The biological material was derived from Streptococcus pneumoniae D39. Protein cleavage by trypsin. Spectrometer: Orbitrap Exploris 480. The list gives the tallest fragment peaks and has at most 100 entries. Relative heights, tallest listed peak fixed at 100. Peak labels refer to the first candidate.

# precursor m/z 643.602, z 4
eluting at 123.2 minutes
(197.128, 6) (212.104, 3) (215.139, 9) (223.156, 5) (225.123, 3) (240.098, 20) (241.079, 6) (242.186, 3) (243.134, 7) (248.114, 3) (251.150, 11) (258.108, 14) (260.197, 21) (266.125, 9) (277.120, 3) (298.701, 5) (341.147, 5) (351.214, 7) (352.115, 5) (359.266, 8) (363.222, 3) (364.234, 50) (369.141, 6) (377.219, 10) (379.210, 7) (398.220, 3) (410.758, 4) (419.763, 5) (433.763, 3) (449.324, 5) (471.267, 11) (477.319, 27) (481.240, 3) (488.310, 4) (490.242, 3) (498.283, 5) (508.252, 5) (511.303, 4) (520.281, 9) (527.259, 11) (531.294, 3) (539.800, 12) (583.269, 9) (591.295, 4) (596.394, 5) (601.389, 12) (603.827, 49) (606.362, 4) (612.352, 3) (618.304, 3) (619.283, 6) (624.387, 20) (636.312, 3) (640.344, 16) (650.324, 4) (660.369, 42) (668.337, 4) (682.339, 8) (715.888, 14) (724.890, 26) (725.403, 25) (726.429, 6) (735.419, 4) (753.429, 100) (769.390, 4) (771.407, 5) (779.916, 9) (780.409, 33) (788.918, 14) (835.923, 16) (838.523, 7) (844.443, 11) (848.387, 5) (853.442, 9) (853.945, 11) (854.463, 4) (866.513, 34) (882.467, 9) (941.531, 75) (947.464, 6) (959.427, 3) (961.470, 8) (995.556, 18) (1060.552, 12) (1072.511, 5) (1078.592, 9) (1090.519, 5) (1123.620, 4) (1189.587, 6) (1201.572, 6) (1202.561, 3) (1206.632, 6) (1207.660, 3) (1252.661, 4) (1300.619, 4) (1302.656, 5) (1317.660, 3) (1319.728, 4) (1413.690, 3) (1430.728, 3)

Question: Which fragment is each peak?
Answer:
- 260.197: y2+ +LK
- 359.266: y3+ +V
- 488.310: y4+ +E
- 601.389: y5+ +L
- 941.531: y8+ +PQD
- 471.267: y8++
- 1078.592: y9+ +H
- 539.800: y9++
- 603.827: y11++ +GA
- 1319.728: y12+ +L
- 660.369: y12++
- 724.890: y13++ +E
- 788.918: y14++ +Q
- 853.442: y15++ +E
- 364.234: b3+ +LLH
- 477.319: b4+ +I
- 624.387: b5+ +F
- 753.429: b6+ +E
- 377.219: b6++
- 866.513: b7+ +I
- 433.763: b7++
- 995.556: b8+ +E
- 498.283: b8++
- 1123.620: b9+ +Q
- 1252.661: b10+ +E
- 771.407: b20+++
- 242.186: y2-H2O+
- 715.888: y13-H2O++
- 779.916: y14-H2O++
- 780.409: y14-NH3++
- 844.443: y15-H2O++
- 735.419: b6-H2O+
- 449.324: a4+
- 596.394: a5+
- 838.523: a7+
- 215.139: int. EI-CO
- 223.156: int. LH-CO
- 225.123: int. EI-H2O
- 240.098: int. EQ-H2O
- 243.134: int. EI
- 251.150: int. LH
- 258.108: int. EQ
- 266.125: int. GAH
- 277.120: int. FE
- 341.147: int. PQD
- 379.210: int. LGAH
- 398.220: int. HIF
- 511.303: int. LHIF
- 527.259: int. HIFE
- 583.269: int. PQDLE
- 682.339: int. PQDLEV
- 853.945: y15++ 13C

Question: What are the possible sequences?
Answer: LLHIFEIEQELGAHPQDLEVLK (near certain)

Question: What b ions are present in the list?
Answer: b3, b4, b5, b6, b7, b8, b9, b10 and b20.

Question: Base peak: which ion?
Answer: The peak at m/z 753.429 is b6+: the first 6 residues (LLHIFE), charge 1+.

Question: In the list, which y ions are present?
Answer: y2, y3, y4, y5, y8, y9, y11, y12, y13, y14 and y15.